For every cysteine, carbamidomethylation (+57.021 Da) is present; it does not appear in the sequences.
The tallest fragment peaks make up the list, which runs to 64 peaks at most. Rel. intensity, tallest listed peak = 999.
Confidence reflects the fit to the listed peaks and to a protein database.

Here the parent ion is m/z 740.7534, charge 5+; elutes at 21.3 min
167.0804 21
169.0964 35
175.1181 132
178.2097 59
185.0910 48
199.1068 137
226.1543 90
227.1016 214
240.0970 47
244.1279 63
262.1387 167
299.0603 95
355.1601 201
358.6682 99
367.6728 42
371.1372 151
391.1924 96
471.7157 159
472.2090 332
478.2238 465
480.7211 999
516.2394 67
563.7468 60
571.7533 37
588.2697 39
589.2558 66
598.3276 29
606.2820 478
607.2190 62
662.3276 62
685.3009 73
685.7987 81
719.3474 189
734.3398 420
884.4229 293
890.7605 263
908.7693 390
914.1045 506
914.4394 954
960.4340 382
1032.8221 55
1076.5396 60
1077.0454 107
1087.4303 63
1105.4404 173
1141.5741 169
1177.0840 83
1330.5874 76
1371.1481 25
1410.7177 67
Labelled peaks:
ion	m/z
y1	175.1181
y3	391.1924
y4	478.2238
y5	606.2820
y6	734.3398
y6 2+	367.6728
y8	960.4340
y8 2+	480.7211
y9 2+	516.2394
b10	1105.4404
b12	1330.5874
b26 3+	914.1045
y5-H2O	588.2697
y5-NH3	589.2558
y6-H2O 2+	358.6682
y8-H2O 2+	471.7157
y8-NH3 2+	472.2090
b3-H2O	371.1372
b10-H2O	1087.4303
int. PA	169.0964
int. TP	199.1068
int. PK	226.1543
int. EP	227.1016
int. PEQ	355.1601
b26 3+ 13C	914.4394
Top candidate: EMQAESKGDEPKPATPIASERVDTTAPEQQSTDR, 90%
Error: -0.6 ppm
Bond coverage: 9 of 33
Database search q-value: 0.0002
From protein: Sec-independent protein translocase protein TatA (tatA, A0QZ40)
Location: 45-78
Species: Mycolicibacterium smegmatis
Precursor neutral mass: 3698.731 Da
Order taken from the database: E1-E10, P11-K12, P13-T25, P27-E28, T32-D33

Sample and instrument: Taxonomy: Mycolicibacterium smegmatis. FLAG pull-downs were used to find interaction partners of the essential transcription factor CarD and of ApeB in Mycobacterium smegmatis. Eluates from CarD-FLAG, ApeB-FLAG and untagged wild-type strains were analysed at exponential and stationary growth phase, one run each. Recorded for this sample: material: cells; genotype: ApeB-FLAG; treatment: anhydrotetracycline induction; dose: 10 ng/mL anhydrotetracycline; time: stationary phase (24 h); medium: Middlebrook 7H9 with 0.2% glycerol and 0.05% Tween 80; extract: anti-FLAG immunoprecipitation eluate. Digestion was done with trypsin. Mass spectrometer: Orbitrap Fusion Lumos. Fragmentation method: HCD.